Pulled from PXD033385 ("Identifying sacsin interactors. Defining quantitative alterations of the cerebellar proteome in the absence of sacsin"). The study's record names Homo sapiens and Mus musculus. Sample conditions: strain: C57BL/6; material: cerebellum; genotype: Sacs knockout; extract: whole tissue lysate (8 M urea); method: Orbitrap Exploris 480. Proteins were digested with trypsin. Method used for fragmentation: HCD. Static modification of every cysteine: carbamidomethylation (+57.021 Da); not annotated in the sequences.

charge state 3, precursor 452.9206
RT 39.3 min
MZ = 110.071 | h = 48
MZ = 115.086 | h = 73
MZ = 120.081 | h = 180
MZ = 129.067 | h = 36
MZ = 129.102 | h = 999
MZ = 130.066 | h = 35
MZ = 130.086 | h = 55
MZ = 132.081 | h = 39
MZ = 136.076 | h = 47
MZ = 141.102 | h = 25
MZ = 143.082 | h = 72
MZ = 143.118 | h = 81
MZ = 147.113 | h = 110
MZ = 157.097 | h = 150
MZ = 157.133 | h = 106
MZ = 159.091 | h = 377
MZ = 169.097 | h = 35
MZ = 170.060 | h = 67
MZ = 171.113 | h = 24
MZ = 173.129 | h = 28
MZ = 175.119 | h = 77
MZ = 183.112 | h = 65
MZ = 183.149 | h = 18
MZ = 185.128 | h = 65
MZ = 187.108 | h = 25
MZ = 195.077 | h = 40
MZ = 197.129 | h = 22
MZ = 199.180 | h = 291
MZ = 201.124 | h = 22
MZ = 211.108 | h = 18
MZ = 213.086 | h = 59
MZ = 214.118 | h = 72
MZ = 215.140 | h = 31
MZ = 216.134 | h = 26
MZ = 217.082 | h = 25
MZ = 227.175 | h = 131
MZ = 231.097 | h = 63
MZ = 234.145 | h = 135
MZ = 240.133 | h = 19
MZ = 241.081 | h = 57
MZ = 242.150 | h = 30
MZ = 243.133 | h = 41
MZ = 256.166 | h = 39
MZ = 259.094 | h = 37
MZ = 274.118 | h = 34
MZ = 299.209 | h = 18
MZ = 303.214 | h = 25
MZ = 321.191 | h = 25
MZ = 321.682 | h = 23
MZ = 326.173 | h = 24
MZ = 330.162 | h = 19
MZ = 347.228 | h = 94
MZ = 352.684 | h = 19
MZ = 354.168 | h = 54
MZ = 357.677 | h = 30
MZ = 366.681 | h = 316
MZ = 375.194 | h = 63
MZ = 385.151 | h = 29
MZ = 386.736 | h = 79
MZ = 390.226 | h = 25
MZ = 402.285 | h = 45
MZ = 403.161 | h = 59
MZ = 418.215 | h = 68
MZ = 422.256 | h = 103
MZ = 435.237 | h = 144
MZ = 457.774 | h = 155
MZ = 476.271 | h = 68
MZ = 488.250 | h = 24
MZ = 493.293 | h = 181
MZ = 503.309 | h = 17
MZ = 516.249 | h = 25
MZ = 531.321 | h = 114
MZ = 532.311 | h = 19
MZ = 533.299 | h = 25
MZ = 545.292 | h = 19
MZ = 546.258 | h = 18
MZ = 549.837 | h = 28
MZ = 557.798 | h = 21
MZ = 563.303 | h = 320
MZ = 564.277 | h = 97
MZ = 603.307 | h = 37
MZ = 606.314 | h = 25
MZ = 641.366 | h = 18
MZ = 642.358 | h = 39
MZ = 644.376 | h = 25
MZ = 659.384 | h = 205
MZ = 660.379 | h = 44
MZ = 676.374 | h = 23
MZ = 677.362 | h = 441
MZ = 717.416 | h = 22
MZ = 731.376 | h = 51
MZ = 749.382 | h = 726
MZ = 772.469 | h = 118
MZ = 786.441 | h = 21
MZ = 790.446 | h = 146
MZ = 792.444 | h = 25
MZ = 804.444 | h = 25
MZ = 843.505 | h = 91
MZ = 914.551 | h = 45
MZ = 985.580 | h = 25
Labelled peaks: 129.10 [y1-H2O]; 659.38 [y5]; 493.29 [y9++]; 457.77 [y8++]; 772.47 [y6]; 531.32 [y4]; 147.11 [y1]; 422.26 [y7++]; 843.51 [y7]; 386.74 [y6++]; 231.10 [a2]; 241.08 [b2-H2O]; 130.09 [y1-NH3]; 354.17 [b3-H2O]; 402.29 [y3]; 914.55 [y8]; 642.36 [y5-NH3]; 259.09 [b2]; 549.84 [y10++]; 985.58 [y9]; 303.21 [y2]; 321.19 [y5-H2O++]; 321.68 [y5-NH3++]; 641.37 [y5-H2O]
Suggested sequence: EELAAALQEVRK, firm, 99%
Modified residues: none | Monoisotopic mass: 1355.7409 Da | Precursor mass error: -0.7 ppm | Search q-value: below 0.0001 | Protein: Catenin alpha-3 (Ctnna3, Q65CL1) | Protein positions: 85-96 | Observed mass: 1355.740 Da | Residues the ladder does not order: none